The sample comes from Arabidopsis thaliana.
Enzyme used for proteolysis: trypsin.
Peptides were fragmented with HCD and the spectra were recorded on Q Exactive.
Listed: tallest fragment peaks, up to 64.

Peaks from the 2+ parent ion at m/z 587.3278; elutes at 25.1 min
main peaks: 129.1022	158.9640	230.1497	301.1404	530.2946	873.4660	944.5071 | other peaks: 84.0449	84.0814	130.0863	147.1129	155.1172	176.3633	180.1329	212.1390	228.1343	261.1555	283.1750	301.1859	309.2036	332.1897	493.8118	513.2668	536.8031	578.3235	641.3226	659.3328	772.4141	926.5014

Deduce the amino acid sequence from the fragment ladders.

With m/z 587.3278 and charge 2+, the precursor has a neutral mass of 1172.641 Da.

y ladder, read from the C-terminal end, beginning with water plus a proton (19.018):
y1 147.1129: +128.0951 = K
y2 261.1555: +114.0426 = N
y3 332.1897: +71.0342 = A
y5 530.2946: +198.1049 = possibly P + T (order not shown)
y6 659.3328: +129.0382 = E
y7 772.4141: +113.0813 = L/I
y8 873.4660: +101.0519 = T
y9 944.5071: +71.0411 = A
Delta (MH+ - last y): 229.14 = possibly K + T (order not shown)

b series, read from the N-terminus, beginning at a proton (1.007):
b2 230.1497: +229.1424 = possibly K + T (order not shown)
b3 301.1859: +71.0362 = A

Putting the steps together: [229.1424 Da]ATLE[198.1049 Da]ANK. This is not a full sequence. Any L could be I.

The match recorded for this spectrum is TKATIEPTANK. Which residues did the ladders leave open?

TK weighs 229.143, for the gap of 229.1424.
PT weighs 198.100, for the gap of 198.1049.
Peptide mass: 1172.640 Da (calculated).

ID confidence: secure, 99%
Fragment assignments:
84.0449 → immonium E-H2O
84.0814 → immonium K-NH3
129.1022 → y(1)-H2O
130.0863 → y(1)-NH3
147.1129 → y(1)
212.1390 → b(2)-H2O
230.1497 → b(2)
261.1555 → y(2)
283.1750 → b(3)-H2O
301.1859 → b(3)
332.1897 → y(3)
513.2668 → y(5)-NH3
530.2946 → y(5)
536.8031 → y(10)^2
578.3235 → precursor-H2O^2
641.3226 → y(6)-H2O
659.3328 → y(6)
772.4141 → y(7)
873.4660 → y(8)
926.5014 → y(9)-H2O
944.5071 → y(9)